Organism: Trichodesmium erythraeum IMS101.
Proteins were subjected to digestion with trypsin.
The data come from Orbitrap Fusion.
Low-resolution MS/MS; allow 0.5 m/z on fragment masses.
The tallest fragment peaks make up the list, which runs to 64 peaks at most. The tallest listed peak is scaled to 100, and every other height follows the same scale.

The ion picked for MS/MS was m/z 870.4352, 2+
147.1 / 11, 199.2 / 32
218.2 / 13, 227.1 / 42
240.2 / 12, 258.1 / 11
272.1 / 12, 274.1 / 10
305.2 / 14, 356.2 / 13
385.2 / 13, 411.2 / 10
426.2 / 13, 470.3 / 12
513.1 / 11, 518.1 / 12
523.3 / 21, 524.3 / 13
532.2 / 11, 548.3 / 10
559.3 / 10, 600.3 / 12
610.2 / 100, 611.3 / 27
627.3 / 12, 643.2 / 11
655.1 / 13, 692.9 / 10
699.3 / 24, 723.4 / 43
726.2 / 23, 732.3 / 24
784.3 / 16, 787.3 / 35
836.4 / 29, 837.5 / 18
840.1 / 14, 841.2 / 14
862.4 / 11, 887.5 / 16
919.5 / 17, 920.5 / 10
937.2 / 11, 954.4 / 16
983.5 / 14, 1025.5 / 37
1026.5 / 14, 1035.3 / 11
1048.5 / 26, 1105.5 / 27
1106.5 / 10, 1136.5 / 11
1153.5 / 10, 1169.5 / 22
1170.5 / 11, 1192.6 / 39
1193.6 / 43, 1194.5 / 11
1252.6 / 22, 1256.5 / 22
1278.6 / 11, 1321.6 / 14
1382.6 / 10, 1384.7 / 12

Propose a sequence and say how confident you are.
LLEQSGEM(ox)LISGGSFR [almost certain, 99%]

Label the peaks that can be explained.
199.2 a2, 227.1 b2, 305.2 y2-NH3, 356.2 b3, 523.3 y5, 600.3 a6, 610.2 y6, 692.9 y13++, 723.4 y7, 836.4 y8, 837.5 y8 13C, 983.5 y9, 1169.5 y11, 1170.5 y11 13C, 1256.5 y12, 1384.7 y13

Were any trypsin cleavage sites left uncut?
No.